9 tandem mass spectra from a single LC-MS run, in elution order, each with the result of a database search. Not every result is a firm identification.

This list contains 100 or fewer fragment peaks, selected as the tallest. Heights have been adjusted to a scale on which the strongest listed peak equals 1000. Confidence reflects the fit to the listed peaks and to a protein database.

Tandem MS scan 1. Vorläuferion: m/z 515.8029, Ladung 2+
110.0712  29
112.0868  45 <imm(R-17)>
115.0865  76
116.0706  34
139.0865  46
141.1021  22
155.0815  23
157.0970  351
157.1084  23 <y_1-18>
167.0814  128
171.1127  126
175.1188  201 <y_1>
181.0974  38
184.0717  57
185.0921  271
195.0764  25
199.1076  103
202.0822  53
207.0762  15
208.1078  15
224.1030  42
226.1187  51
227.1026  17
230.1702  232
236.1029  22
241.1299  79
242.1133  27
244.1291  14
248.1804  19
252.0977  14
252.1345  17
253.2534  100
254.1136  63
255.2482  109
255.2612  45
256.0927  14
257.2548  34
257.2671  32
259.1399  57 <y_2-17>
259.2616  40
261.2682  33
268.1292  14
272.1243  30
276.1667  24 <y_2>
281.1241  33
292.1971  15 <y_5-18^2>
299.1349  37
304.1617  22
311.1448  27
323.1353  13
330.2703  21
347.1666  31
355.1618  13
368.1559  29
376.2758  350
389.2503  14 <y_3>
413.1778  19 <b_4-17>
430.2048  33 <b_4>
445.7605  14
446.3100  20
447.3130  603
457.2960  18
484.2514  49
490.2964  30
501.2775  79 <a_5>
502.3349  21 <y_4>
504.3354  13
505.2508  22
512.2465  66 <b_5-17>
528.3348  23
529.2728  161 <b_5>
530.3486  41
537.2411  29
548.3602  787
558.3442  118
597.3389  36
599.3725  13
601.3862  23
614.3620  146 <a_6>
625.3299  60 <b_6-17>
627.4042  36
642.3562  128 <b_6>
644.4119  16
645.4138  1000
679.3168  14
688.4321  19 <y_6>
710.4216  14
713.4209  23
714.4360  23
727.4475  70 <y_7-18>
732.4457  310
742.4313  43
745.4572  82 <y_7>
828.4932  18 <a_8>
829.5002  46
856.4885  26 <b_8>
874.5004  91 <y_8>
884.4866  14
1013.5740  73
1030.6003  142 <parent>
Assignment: REGSVIITR
Confidence in the match: 90%

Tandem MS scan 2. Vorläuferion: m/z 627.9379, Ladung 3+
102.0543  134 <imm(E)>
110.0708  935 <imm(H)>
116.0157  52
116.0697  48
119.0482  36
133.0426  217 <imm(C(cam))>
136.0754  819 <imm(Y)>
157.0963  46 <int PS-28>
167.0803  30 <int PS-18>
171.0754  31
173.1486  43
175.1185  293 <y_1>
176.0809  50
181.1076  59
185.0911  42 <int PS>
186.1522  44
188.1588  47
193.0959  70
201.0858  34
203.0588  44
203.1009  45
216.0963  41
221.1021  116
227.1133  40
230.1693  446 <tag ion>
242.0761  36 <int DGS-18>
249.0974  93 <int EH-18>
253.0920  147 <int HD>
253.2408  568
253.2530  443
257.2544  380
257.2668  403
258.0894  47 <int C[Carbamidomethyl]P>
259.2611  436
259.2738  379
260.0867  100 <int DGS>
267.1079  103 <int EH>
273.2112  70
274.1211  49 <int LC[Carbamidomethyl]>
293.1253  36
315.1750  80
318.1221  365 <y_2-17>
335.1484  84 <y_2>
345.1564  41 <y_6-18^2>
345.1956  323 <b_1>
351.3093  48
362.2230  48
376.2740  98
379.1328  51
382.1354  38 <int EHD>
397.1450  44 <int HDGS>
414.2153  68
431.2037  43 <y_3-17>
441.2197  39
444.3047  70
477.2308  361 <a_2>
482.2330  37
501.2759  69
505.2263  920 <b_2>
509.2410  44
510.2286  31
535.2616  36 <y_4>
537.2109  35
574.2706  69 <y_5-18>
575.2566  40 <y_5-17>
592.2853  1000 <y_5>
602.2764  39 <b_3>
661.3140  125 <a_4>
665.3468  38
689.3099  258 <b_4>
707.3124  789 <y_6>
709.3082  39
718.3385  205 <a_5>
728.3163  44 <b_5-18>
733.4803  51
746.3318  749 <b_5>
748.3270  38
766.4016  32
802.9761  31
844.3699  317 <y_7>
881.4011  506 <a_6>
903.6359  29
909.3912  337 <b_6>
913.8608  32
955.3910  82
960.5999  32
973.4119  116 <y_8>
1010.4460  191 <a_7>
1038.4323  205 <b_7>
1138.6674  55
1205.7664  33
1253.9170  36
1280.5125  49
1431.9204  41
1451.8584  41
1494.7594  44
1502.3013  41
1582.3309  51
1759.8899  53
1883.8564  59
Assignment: [TMT6plex]-DC[Carbamidomethyl]PSGYEHDGSLC[Carbamidomethyl]R
Confidence in the match: 99%

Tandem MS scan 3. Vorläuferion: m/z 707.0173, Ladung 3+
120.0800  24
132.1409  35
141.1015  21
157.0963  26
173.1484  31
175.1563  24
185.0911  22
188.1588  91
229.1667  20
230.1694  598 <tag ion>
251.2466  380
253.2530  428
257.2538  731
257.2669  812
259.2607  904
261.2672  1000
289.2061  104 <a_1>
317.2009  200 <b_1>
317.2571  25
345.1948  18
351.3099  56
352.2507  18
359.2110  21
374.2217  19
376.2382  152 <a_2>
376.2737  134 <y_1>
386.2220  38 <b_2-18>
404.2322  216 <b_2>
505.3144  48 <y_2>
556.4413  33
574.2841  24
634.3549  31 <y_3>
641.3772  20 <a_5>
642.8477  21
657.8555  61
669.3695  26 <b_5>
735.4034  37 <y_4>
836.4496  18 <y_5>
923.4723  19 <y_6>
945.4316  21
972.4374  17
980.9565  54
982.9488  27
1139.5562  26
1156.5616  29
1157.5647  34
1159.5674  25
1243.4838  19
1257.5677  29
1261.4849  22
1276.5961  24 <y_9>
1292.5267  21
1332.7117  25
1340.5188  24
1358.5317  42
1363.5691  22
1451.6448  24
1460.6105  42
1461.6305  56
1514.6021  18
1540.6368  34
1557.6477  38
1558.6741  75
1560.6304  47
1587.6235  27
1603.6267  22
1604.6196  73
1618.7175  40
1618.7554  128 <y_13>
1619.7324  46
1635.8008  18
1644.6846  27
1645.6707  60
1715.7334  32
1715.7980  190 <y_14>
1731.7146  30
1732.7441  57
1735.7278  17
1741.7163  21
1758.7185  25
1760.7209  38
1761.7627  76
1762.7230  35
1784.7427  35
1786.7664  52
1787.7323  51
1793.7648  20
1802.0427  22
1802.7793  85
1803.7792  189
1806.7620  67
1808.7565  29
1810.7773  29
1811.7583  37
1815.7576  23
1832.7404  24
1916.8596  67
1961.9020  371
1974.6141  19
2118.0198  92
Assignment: [TMT6plex]-SSPPASSETTSTTEEK[TMT6plex] with a sodium ion in place of a proton (+21.982 Da); the site is not settled
Confidence in the match: 40%

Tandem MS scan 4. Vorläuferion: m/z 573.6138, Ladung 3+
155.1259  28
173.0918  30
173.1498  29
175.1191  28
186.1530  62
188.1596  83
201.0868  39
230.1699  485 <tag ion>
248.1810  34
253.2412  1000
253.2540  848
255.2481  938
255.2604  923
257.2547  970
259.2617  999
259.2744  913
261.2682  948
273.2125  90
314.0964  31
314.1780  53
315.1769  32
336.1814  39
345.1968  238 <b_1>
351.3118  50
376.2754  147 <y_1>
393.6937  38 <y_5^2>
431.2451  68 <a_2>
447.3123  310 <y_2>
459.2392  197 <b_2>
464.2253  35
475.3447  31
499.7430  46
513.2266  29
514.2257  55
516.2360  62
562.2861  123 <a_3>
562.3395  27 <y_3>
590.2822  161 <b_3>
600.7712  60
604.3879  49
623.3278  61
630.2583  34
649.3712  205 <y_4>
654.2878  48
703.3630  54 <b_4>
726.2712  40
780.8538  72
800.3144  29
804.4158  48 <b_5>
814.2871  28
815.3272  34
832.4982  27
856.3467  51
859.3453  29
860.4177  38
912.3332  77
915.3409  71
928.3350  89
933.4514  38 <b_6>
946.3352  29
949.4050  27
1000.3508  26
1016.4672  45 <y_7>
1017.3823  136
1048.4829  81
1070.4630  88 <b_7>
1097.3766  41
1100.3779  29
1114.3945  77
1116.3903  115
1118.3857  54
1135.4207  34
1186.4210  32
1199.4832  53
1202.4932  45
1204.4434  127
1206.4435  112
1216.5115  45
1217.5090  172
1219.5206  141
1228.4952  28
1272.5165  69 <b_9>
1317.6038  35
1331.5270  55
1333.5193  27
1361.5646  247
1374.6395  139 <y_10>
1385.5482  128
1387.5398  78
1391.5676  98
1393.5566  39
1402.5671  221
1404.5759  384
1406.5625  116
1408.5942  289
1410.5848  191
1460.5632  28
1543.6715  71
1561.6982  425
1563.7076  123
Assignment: [TMT6plex]-DNMITEDSDAK[TMT6plex] + a sodium ion in place of a proton (+21.982 Da) (site open)
Confidence in the match: 40%

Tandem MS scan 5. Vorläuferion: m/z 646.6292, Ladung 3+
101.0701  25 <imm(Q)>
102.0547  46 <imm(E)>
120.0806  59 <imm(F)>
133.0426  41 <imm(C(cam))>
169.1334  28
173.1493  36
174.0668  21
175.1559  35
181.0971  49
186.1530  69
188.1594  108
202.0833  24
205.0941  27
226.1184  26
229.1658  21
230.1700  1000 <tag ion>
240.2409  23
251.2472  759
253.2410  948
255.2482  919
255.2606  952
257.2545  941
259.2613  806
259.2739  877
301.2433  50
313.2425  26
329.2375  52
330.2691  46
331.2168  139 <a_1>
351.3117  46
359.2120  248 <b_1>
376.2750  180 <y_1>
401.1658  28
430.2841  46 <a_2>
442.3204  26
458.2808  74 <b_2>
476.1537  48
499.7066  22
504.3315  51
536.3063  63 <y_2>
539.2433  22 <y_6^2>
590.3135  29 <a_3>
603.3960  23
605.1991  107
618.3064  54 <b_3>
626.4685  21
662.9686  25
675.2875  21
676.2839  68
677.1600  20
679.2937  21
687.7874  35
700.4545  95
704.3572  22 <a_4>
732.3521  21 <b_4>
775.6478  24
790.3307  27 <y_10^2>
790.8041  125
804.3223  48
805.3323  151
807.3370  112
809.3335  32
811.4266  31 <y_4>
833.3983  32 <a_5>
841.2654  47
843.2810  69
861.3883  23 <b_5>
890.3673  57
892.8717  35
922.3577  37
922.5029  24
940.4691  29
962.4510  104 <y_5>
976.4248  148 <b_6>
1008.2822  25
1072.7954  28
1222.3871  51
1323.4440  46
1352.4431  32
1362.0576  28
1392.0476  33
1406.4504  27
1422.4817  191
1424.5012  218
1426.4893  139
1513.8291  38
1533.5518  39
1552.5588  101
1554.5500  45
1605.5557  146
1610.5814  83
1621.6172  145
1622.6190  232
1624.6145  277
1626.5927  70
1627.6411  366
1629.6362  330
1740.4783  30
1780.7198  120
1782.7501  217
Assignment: [TMT6plex]-EVC[Carbamidomethyl]NEDEFQC[Carbamidomethyl]K[TMT6plex] with a sodium ion in place of a proton (+21.982 Da); the site is not settled
Confidence in the match: 40%

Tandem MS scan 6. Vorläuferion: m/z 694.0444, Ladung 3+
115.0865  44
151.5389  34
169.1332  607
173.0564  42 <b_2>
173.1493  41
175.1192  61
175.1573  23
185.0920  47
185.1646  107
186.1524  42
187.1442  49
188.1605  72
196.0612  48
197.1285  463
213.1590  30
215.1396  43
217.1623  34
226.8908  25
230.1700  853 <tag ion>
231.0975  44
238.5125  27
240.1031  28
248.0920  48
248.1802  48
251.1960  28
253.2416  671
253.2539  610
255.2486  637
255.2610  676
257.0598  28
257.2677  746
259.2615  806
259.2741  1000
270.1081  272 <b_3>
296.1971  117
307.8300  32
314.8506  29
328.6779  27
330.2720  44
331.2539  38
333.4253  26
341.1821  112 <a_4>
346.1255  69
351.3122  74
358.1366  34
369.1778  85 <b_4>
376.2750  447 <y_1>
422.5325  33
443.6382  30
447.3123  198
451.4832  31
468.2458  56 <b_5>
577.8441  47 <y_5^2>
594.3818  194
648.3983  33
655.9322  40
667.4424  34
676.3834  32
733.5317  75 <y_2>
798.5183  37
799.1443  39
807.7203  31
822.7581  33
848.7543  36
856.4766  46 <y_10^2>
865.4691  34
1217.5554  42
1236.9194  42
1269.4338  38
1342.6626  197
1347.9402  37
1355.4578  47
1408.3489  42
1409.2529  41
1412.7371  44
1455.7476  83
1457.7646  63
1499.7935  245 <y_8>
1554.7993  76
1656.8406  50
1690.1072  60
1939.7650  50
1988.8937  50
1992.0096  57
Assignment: GDPVVITEDEEYK[TMT6plex]K[TMT6plex]
Confidence in the match: 90%

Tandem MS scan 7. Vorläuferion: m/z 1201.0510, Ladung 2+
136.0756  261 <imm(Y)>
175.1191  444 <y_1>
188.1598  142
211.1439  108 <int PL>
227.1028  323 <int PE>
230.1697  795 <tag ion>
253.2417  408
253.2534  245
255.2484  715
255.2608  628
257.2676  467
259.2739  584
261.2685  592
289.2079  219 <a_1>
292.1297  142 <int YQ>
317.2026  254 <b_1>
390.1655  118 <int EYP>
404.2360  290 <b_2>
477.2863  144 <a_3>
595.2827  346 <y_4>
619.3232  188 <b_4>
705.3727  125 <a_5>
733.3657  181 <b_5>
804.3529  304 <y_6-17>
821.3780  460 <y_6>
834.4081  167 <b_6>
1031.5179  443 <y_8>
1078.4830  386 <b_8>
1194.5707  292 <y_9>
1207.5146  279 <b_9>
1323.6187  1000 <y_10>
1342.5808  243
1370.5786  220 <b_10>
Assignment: [TMT6plex]-SSTNNTEDEYPLPEYQER
Confidence in the match: 99%

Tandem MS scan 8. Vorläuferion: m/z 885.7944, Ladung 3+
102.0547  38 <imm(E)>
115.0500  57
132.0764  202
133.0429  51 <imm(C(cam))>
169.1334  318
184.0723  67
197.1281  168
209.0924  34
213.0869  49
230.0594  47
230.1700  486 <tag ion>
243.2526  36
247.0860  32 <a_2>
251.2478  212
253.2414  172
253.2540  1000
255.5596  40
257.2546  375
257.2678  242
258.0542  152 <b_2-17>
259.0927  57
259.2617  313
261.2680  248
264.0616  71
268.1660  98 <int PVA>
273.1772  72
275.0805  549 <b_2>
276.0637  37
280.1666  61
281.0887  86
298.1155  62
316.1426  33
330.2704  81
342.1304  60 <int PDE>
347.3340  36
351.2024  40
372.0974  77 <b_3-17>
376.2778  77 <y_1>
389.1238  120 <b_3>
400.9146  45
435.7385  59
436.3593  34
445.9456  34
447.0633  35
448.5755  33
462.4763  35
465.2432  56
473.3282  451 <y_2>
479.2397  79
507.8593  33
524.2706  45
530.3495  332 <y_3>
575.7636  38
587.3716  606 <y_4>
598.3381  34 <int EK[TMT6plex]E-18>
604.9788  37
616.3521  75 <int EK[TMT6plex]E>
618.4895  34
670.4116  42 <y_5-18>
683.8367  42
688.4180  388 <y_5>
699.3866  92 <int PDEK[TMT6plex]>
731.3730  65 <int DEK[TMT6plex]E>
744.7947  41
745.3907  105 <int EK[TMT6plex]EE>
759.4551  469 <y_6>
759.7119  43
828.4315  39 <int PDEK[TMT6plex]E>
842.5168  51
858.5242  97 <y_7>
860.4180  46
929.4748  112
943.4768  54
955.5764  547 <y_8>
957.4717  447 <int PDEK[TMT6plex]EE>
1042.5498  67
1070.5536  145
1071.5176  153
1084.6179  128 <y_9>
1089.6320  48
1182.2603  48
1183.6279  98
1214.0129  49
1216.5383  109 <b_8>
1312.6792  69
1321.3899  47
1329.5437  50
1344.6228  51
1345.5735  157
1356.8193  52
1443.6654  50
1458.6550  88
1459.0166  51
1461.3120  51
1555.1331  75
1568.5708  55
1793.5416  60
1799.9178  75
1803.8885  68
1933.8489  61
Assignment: NC[Carbamidomethyl]NPDEK[TMT6plex]EEIIEPVATGGPK[TMT6plex]
Confidence in the match: 99%

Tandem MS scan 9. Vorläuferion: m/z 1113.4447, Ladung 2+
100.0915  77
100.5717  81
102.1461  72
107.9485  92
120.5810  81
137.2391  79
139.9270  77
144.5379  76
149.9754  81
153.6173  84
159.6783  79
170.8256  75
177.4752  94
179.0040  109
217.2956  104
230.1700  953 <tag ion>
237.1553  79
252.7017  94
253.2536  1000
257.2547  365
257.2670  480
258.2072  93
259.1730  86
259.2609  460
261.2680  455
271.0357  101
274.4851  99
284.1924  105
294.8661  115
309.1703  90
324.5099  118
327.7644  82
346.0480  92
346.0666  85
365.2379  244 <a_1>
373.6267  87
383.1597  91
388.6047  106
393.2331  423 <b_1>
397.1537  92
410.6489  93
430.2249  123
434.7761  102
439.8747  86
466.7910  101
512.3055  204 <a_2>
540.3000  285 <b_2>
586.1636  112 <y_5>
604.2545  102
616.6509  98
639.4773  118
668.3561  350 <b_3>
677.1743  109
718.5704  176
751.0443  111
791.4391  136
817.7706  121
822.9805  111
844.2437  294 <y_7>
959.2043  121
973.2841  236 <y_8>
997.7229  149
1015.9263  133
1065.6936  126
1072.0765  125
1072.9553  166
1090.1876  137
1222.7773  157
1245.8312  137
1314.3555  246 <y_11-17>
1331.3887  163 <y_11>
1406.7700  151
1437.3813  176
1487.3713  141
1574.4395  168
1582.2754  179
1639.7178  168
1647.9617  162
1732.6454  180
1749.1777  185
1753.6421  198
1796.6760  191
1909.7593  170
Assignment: [TMT6plex]-YFQINNEDEEEEDGDE plus a sodium ion in place of a proton (+21.982 Da), site not determined
Confidence in the match: 40%

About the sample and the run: Sample source (organism): Mytilus galloprovincialis. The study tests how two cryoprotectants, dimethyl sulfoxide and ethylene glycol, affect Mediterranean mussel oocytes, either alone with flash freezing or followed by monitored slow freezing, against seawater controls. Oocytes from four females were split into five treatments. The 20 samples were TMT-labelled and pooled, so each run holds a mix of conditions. The sample: material: oocytes; multiplexed conditions: seawater control, DMSO 1.5 M, ethylene glycol 1.5 M, each cryoprotectant with flash freezing or monitored slow freezing; fraction: 1. The peptides come from proteins digested with trypsin. Acquisition was done on LTQ Orbitrap Elite.